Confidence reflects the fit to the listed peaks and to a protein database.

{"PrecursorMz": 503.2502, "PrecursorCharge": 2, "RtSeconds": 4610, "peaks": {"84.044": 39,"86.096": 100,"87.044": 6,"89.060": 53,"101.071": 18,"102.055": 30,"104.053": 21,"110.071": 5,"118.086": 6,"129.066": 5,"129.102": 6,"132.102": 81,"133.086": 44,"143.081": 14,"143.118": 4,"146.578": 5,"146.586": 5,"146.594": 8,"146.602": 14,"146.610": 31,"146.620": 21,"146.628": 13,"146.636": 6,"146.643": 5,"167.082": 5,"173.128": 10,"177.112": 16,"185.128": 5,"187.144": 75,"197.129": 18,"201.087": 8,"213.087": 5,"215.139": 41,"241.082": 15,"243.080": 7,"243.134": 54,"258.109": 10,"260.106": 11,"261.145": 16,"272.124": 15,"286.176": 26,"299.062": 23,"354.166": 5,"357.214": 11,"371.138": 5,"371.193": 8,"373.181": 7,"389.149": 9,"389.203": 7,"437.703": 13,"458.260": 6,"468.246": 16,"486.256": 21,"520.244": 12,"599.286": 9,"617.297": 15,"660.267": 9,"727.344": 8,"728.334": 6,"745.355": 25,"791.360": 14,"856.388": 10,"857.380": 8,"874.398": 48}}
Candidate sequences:
- TLAAEMQEL (firm, 99%)
Elemental formula: C42H72N10O16S
Monoisotopic mass: 1004.4848 Da
Precursor mass error: +1.0 ppm
Intensity explained: 70%
From protein: Cell cycle and apoptosis regulator protein 2 (CCAR2, Q8N163)
Taxon: Homo sapiens
Measured neutral mass: 1004.486 Da
Peak assignments: 84.044 (imm E-H2O) | 86.096 (imm L/I) | 101.071 (imm Q) | 102.055 (imm E) | 104.053 (imm M) | 132.102 (y1) | 143.081 (internal-AA) | 185.128 (internal-LA) | 187.144 (a2) | 197.129 (b2-H2O) | 201.087 (internal-AE) | 215.139 (b2) | 243.134 (y2-H2O) | 258.109 (internal-QE) | 260.106 (internal-MQ) | 261.145 (y2) | 272.124 (internal-AAE) | 286.176 (b3) | 357.214 (b4) | 371.138 (internal-EMQ-H2O) | 371.193 (y3-H2O) | 389.149 (internal-EMQ) | 389.203 (y3) | 458.260 (a5) | 468.246 (b5-H2O) | 486.256 (b5) | 520.244 (y4) | 599.286 (b6-H2O) | 617.297 (b6) | 727.344 (b7-H2O) | 728.334 (b7-NH3) | 745.355 (b7) | 791.360 (y7) | 856.388 (b8-H2O) | 857.380 (b8-NH3) | 874.398 (b8)

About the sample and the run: The sample was obtained from Homo sapiens. The sample: run type: fraction series; strain: SK-N-MC expressing HLA-A*02:01; material: cells; health: Ewing sarcoma; treatment: interferon gamma; dose: 100 IU/mL; time: 24 h; extract: HLA class I peptides (bb7.2 immunoprecipitation); fraction: 2. No protease step here; the peptides were measured undigested. Instrument: Orbitrap Fusion, HCD.